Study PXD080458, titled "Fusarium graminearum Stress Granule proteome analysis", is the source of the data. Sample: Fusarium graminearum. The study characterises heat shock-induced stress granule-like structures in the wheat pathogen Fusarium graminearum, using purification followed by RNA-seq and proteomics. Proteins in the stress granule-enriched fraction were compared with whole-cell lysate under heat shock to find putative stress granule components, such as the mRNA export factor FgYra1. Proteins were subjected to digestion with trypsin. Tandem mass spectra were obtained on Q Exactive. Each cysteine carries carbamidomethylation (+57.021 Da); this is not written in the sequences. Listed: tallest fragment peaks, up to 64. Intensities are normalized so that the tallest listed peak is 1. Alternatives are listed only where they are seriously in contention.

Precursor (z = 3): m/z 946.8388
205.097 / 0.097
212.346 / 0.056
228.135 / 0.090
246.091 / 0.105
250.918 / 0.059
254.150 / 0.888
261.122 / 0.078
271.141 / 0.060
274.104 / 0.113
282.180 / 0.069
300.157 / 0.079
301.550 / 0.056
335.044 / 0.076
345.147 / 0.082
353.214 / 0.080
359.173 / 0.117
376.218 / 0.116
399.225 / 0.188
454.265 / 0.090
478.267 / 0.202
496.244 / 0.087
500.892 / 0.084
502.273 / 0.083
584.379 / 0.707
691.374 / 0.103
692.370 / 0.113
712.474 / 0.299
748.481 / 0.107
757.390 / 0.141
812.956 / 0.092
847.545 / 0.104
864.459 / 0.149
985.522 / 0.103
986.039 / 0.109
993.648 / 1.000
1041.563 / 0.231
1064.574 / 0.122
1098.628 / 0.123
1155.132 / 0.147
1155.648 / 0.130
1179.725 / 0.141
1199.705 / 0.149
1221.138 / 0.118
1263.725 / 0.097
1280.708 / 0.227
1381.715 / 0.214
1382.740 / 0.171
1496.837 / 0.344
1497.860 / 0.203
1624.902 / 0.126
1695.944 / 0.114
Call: GT[+27.9949]IVMNLLSDAAQSETWPAIKPQLVK, probability 25%; [+27.9949]-GTIVMNLLSDAAQSETWPAIKPQLVK, probability 10%
The fragments leave the site open.
Observed mass: 2837.495 Da
Peak labels under the best match:
| m/z | ion |
|---|---|
| 228.135 | internal-NL |
| 246.091 | internal-MN |
| 271.141 | internal-AAQ |
| 274.104 | internal-SDA |
| 282.180 | internal-PAI |
| 300.157 | b3 |
| 359.173 | internal-MNL |
| 399.225 | b4 |
| 584.379 | y5 |
| 712.474 | y6 |
| 757.390 | b7 |
| 812.956 | y14++ |
| 993.648 | y9 |
| 1041.563 | y19++ |
| 1155.132 | y21++ |
| 1179.725 | y10 |
| 1382.740 | y25-NH3++ |
| 1496.837 | y13 |
| 1624.902 | y14 |
| 1695.944 | y15 |